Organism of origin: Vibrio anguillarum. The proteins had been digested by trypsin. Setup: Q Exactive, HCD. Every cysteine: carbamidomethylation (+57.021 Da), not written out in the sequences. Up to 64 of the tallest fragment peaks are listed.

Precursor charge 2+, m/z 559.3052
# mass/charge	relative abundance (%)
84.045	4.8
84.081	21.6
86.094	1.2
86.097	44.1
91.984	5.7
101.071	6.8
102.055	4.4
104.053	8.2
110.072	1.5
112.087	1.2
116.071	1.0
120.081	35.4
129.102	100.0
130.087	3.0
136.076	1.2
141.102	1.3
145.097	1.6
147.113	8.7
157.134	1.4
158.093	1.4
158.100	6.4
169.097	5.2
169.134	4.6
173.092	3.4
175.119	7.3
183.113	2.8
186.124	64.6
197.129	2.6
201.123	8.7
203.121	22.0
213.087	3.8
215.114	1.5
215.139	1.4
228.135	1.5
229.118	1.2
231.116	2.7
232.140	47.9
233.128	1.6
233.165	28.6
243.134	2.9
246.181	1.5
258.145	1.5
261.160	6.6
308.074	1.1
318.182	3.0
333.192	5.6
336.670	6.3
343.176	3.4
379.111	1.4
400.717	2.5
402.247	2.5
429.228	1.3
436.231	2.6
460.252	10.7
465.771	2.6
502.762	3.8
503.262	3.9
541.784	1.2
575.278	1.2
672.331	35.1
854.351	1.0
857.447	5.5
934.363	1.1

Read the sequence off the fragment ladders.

The 2+ precursor at m/z 559.3052 corresponds to a neutral mass of 1116.596 Da.

Beginning at water plus a proton (19.018), read the y ions from the C-terminus:
y1 175.119: +156.101 = R
y2 232.140: +57.021 = G
y4 460.252: +228.112 = a gap that could be D + L/I, or E + V, or M + P
y5 575.278: +115.026 = D
y6 672.331: +97.053 = P
y8 857.447: +185.116 = a gap that could be G + K
From: last y ion; to: whole peptide (MH+); difference: 260.16 = a gap that could be F + L/I

b series from the N-terminal end, starting value H+ (1.007):
b2 261.160: +260.153 = a gap that could be F + L/I
b3 318.182: +57.022 = G

Between the cleavages of b 318.182 and y 672.331, by the precursor mass: 128.10 = K

Combined: [260.153]GKPD[228.112]GR. These steps give only the mass of each gap.

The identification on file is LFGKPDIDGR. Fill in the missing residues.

260.153 = LF (calculated 260.152)
228.112 = ID (calculated 228.111)
Peptide mass: 1116.593 Da (calculated).

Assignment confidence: confident, 99%
Interpreted peaks:
  175.119 y(1)+
  232.140 y(2)+
  460.252 y(4)+
  575.278 y(5)+
  672.331 y(6)+
  336.670 y(6)++
  400.717 y(7)++
  857.447 y(8)+
  429.228 y(8)++
  502.762 y(9)++
  261.160 b(2)+
  318.182 b(3)+
  158.093 y(1)-NH3+
  215.114 y(2)-NH3+
  233.165 a(2)+
  186.124 internal-GK
  201.123 internal-DI-CO
  213.087 internal-PD
  229.118 internal-DI
  333.192 internal-FGK
  84.081 imm K-NH3
  86.097 imm L/I
  112.087 imm R-NH3
  120.081 imm F
  503.262 y(9)++ M+1